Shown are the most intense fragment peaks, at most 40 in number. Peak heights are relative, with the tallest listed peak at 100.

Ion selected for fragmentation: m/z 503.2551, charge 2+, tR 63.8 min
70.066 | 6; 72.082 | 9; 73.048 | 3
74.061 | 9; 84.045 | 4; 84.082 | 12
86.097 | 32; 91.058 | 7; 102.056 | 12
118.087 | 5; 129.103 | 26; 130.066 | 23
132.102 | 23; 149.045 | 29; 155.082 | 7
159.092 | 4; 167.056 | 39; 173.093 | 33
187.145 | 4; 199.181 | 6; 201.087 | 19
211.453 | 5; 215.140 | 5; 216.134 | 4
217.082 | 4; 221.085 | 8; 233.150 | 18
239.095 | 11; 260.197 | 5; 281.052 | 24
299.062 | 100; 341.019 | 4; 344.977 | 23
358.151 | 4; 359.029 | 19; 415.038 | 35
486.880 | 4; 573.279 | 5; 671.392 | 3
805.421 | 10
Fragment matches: imm(T) = 74.061, imm(E-H2O) = 84.045, imm(K-NH3) = 84.082, imm(L/I) = 86.097, imm(E) = 102.056, y1+ = 132.102, imm(W) = 159.092, a2+ = 173.093, b2+ = 201.087, y2-H2O+ = 215.140, y2+ = 233.150, internal NGW = 358.151, y7+ = 805.421
Potential peptides: {"AESKNGWTL": "fairly high"}
PTMs: none | Error: +2.9 ppm | Source protein: Oxysterol-binding protein 1 (OSBP, P22059) | Location: 531-539 | Taxon: Homo sapiens | Order not shown by the fragments: A1-E2, S3-W7

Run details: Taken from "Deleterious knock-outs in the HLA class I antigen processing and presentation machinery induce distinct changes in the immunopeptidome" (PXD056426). Species: Homo sapiens. The spectra come from peptides that were not subjected to protease digestion. The spectra come from Q Exactive HF, and fragmentation was by HCD.